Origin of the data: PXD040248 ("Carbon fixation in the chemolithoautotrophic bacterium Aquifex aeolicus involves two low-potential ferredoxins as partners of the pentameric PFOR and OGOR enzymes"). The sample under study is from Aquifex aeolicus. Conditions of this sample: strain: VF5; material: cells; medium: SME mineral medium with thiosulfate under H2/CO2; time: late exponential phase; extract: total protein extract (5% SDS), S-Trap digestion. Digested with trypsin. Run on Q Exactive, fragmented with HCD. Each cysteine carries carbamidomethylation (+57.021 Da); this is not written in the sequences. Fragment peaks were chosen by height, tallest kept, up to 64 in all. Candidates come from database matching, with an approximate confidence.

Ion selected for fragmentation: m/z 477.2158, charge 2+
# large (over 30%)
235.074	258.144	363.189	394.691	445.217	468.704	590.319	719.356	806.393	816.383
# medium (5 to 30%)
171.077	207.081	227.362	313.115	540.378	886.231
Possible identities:
1) M(+15.99)SENLSEK (confidence 0.99)
Mods: oxidation on M1
Monoisotopic mass: 952.4172 Da
Precursor error: -0.1 ppm
Bond coverage: 4 of 7
Protein match: Protein RecA (recA, O67905)
Location: 1-8
Organism: Aquifex aeolicus
Residues whose order the peaks leave open: N4-L5, S6-K8
Assigned peaks: 363.189 = y3, 590.319 = y5, 719.356 = y6, 806.393 = y7, 235.074 = b2, 258.144 = y2-H2O, 394.691 = y7-H2O^2+, 171.077 = b2-CH4SO, 207.081 = a2, 445.217 = parent-CH4SO^2+, 468.704 = parent-NH3^2+